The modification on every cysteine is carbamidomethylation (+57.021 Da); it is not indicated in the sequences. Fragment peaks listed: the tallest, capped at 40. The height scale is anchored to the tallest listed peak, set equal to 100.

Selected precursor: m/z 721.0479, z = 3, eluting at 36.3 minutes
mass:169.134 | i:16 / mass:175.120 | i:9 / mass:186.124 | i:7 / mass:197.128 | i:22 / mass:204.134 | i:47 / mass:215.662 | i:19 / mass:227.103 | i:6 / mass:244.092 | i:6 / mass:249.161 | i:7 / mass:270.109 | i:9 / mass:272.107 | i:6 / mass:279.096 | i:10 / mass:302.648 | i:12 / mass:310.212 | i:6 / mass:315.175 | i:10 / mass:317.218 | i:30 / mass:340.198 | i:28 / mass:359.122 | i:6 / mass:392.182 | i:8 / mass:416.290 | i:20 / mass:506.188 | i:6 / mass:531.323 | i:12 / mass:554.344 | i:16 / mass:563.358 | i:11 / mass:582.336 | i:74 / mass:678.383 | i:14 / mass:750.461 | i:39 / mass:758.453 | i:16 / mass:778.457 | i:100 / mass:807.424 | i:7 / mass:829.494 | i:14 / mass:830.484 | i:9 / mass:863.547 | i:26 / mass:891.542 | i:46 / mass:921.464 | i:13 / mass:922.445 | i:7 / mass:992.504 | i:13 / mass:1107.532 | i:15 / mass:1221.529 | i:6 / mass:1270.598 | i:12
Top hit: TGRPAVPVIYDANEDFVIGK
ID confidence: 99%
Molecular formula: C98H153N25O30 | Calculated monoisotopic mass: 2160.1215 Da | Mass error: +0.2 ppm | Bond coverage: 14 of 19 | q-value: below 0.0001 | Neutral mass: 2160.122 Da | Residues the ladder does not order: T1-R3, P4-V6, G19-K20
Ions assigned: 169.134 internal VP-CO, 186.124 y2-H2O+, 197.128 internal VP, 204.134 y2+, 244.092 internal NE, 279.096 internal YD, 310.212 internal PVI, 315.175 b3+, 317.218 y3+, 340.198 b7++, 359.122 internal NED, 392.182 internal IYD, 416.290 y4+, 506.188 internal NEDF, 554.344 a6+, 563.358 y5+, 582.336 b6+, 678.383 y6+, 750.461 a8+, 778.457 b8+, 807.424 y7+, 863.547 a9+, 891.542 b9+, 921.464 y8+, 992.504 y9+, 1107.532 y10+, 1270.598 y11+

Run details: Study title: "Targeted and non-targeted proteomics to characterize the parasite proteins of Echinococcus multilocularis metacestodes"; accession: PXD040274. The sample is from Echinococcus multilocularis. Recorded for this sample: material: metacestode vesicle tissue; method: nanoLC C18, Q Exactive, data-dependent label-free. The digestion used trypsin. Fragmentation was carried out by HCD.